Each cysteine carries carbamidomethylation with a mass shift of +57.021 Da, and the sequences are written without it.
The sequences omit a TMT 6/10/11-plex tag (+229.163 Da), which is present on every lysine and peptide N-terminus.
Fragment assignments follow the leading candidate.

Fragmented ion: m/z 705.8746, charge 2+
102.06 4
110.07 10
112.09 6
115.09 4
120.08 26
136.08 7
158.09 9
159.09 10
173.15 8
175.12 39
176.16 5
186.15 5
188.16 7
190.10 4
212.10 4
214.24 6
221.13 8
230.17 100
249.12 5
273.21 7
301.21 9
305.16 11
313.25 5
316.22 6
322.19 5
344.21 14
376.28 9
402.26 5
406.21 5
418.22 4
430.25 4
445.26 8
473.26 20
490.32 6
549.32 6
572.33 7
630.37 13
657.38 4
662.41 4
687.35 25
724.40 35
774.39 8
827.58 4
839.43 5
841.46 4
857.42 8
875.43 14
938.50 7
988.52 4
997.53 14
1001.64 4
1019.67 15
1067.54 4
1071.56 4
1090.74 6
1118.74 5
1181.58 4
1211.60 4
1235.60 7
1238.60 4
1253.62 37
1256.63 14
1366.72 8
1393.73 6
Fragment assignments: 102.06 immonium E | 112.09 immonium R-NH3 | 120.08 immonium F | 158.09 y1-NH3 | 175.12 y1 | 230.17 whole tag | 305.16 y2-NH3 | 316.22 a1 | 322.19 y2 | 344.21 b1 | 406.21 y3-NH3 | 445.26 a2 | 473.26 b2 | 572.33 b3 | 687.35 b4 | 724.40 y6 | 774.39 b5 | 839.43 y7 | 857.42 b6-H2O | 875.43 b6 | 938.50 y8 | 988.52 b7 | 1067.54 y9 | 1071.56 b8-H2O
Peptide candidates:
1) NEVDSTLTFR (prob. 0.99)
PTMs: only the fixed ones
Calculated mass: 1409.7353 Da
Precursor error: -0.5 ppm
Explained intensity: 56%
Bonds covered: 9 of 9
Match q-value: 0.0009
Source protein: Succinate dehydrogenase [ubiquinone] iron-sulfur subunit, mitochondrial (SDHB, P21912)
Location: 81-90
Taxon: Homo sapiens

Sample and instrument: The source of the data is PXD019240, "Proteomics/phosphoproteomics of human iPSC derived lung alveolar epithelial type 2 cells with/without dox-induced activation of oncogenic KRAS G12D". Organism: Homo sapiens. Experimental condition: strain: iPSC line with NKX2-1 GFP and SFTPC tdTomato reporters; material: iPSC-derived alveolar epithelial type 2 cells; genotype: doxycycline-inducible KRAS G12D in AAVS1; extract: whole proteome; tmt mix: doxycycline vs vehicle. The sample was digested using trypsin. The mass spectrometer used for acquisition was Q Exactive HF-X. Multiply charged fragments may be listed at their singly charged m/z, since the data were charge-deconvoluted.